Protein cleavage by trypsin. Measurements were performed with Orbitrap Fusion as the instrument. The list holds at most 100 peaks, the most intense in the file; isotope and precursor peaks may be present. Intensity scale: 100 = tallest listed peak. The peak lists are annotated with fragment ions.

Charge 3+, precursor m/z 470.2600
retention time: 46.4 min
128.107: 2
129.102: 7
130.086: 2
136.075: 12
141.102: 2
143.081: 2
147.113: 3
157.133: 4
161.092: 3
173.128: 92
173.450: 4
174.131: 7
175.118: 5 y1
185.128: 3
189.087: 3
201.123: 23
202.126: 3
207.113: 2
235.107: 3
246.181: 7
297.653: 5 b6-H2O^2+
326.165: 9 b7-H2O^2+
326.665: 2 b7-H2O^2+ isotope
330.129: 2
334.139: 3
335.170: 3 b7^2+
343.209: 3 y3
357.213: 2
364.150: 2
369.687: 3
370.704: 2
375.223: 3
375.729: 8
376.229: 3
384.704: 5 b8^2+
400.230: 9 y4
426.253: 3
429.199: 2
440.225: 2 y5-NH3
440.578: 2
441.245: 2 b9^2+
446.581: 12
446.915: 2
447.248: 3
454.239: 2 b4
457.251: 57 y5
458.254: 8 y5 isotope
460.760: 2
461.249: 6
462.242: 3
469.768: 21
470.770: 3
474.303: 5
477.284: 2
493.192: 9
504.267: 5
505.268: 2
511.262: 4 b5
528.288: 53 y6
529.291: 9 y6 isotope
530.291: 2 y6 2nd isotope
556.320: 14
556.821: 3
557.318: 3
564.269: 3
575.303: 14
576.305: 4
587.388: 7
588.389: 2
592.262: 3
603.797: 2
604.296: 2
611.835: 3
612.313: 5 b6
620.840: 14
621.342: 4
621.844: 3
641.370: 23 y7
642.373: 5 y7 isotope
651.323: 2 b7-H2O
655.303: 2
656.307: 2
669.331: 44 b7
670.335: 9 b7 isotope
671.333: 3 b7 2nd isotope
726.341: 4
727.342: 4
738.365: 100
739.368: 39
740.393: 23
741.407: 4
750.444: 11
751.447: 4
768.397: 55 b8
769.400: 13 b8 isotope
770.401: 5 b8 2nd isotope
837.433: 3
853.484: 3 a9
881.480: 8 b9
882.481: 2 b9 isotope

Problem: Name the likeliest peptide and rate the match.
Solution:
  RAPEGTGVIAGGPAR: secure, 99%

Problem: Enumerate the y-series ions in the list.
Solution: y1, y3, y4, y5, y6 and y7.

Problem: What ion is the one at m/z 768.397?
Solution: m/z 768.397 represents b8, namely the first 8 residues (RAPEGTGV), charge 1+.